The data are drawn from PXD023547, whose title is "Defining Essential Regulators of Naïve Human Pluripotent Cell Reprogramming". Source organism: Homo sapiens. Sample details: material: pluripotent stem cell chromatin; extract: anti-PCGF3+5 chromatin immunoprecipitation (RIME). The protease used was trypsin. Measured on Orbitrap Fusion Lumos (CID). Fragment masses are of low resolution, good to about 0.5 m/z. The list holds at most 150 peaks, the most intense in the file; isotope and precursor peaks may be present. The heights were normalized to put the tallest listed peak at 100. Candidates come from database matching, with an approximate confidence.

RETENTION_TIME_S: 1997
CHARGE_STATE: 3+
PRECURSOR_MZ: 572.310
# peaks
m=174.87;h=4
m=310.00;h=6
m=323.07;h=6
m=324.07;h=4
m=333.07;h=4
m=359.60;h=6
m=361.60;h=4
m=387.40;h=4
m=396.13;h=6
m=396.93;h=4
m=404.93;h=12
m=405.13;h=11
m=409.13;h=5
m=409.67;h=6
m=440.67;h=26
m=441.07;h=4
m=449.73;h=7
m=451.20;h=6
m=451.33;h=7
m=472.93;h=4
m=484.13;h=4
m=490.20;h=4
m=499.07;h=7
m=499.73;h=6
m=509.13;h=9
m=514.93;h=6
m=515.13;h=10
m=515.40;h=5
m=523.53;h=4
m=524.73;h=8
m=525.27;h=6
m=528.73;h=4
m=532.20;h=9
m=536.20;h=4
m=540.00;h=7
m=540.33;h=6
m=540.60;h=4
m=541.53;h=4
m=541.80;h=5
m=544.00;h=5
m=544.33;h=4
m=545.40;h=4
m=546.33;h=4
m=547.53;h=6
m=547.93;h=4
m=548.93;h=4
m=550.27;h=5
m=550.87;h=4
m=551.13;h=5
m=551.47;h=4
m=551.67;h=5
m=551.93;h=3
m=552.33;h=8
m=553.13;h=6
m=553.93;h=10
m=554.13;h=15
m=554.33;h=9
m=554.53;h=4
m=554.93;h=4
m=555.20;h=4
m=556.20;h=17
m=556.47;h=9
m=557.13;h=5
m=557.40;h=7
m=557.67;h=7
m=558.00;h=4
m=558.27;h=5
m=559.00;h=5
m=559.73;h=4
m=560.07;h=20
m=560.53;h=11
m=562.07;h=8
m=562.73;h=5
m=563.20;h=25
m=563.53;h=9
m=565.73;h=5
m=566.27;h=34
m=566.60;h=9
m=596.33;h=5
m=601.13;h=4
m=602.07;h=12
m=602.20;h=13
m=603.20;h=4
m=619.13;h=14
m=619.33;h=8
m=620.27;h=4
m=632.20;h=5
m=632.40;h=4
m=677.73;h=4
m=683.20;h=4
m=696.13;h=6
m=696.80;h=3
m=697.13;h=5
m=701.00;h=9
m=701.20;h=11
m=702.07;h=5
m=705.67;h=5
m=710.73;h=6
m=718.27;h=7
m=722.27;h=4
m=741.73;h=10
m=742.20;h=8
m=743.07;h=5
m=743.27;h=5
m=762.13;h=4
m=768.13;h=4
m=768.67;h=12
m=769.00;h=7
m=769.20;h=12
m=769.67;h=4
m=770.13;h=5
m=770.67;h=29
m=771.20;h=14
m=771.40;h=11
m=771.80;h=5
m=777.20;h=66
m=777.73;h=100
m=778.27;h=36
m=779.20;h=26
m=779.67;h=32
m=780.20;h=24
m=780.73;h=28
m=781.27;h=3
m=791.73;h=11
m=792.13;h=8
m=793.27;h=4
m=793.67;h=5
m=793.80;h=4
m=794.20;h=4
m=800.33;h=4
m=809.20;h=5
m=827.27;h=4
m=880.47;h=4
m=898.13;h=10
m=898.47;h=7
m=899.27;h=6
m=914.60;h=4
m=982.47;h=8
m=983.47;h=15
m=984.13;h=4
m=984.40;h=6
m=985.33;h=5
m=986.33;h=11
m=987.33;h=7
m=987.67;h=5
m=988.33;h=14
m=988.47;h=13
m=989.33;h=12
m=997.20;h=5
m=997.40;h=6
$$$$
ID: (tmtpro)-GFSSGSAVVSGGSRR (0.90)
Explained intensity: 8%
Bonds covered: 6 of 14
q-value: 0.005
Residues whose order the peaks leave open: G1-F2, S4-A7, G11-R14
Fragment annotation:
509.13  b2
532.20  y5
560.53  y12^2+
566.27  precursor-H2O^3+
596.33  b3
619.13  y6
771.20  b14^2+
898.47  b7